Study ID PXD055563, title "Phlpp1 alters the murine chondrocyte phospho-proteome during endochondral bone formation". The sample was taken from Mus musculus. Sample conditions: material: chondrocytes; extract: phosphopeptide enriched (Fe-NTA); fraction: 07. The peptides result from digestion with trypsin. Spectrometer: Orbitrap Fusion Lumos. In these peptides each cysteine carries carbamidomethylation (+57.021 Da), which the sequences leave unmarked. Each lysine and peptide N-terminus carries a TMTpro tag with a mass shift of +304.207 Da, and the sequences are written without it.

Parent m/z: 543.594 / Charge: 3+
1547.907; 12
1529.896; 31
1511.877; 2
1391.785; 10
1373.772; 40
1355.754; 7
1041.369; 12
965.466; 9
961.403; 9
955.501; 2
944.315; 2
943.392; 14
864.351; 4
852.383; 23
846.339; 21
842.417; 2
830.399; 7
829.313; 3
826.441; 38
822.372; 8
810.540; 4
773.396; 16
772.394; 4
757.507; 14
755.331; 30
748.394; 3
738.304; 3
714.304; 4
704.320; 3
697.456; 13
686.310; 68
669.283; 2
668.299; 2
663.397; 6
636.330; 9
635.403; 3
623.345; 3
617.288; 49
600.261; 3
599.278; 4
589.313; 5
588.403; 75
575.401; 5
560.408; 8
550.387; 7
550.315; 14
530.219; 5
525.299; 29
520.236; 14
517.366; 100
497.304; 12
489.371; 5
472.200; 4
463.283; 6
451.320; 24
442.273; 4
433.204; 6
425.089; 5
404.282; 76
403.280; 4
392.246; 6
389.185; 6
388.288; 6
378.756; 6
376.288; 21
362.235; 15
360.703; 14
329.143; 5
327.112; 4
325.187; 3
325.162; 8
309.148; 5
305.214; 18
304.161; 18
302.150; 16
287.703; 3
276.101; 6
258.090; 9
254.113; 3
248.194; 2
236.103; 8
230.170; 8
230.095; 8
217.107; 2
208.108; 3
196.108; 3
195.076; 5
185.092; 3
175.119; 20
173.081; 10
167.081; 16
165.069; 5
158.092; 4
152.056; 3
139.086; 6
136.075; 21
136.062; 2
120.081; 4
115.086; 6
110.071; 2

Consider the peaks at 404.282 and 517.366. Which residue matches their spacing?
Observed 113.084, residue mass 113.084, matched to leucine or isoleucine (L/I).

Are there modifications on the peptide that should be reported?
Reportable modification: yes; phosphorylation on S6.

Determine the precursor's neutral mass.
It is 1627.760 Da, since (m/z − 1.00728) × 3 gives that value.

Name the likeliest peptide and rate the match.
VLAPCS[Phospho]PSEER
Match confidence: 0.99

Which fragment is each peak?
175.119: y1; 304.161: y2; 433.204: y3; 217.107: y3(2+); 520.236: y4; 617.288: y5; 309.148: y5(2+); 944.315: y7; 1041.369: y8; 404.282: b1; 517.366: b2; 588.403: b3; 158.092: y1-17; 599.278: y5-18; 600.261: y5-17; 686.310: y6-98; 846.339: y7-98; 943.392: y8-98; 472.200: y8-98(2+); 376.288: a1; 489.371: a2; 560.408: a3; 167.081: internal-PS-18; 185.092: internal-PS; 230.095: internal-PC-28; 258.090: internal-PC; 425.089: internal-PCS[Phospho]; 305.214: whole tag